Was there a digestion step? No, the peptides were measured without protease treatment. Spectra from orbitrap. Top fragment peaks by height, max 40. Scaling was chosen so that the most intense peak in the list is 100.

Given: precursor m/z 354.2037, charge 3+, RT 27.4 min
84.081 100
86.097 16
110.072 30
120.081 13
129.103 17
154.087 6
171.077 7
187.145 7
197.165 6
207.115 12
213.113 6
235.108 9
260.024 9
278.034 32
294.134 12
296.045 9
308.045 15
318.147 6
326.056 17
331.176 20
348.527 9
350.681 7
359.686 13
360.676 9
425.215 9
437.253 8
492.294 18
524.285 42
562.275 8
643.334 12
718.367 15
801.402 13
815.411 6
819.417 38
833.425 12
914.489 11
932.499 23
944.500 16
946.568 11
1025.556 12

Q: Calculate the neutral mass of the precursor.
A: Mass (neutral) 1059.589 Da, computed as (m/z − 1.00728) × 3.

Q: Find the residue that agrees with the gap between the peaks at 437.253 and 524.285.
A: The interval measures 87.032 and matches serine (S), residue mass 87.032.

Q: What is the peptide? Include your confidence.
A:
1. KLTGHSYRV: 99%

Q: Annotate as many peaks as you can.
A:
  84.081 imm. K-NH3
  524.285 y4
  819.417 y7
  110.072 imm. H
  932.499 y8
  331.176 y5++
  86.097 imm. L/I
  718.367 y6
  359.686 y6++
  801.402 y7-H2O
  643.334 y5-H2O
  914.489 y8-H2O
  348.527 precursor-NH3+++
  437.253 y3
  350.681 y6-H2O++

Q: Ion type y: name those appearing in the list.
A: y3, y4, y5, y6, y7 and y8.

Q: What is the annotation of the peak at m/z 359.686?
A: m/z 359.686 is identified as y6++, representing the last 6 residues (GHSYRV), charge 2+.

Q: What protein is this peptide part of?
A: Fizzy-related protein homolog (FZR1, Q9UM11), residues 438 to 446.

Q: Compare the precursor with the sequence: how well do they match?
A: The error is +6.3 ppm, given a calculated m/z of 354.2015.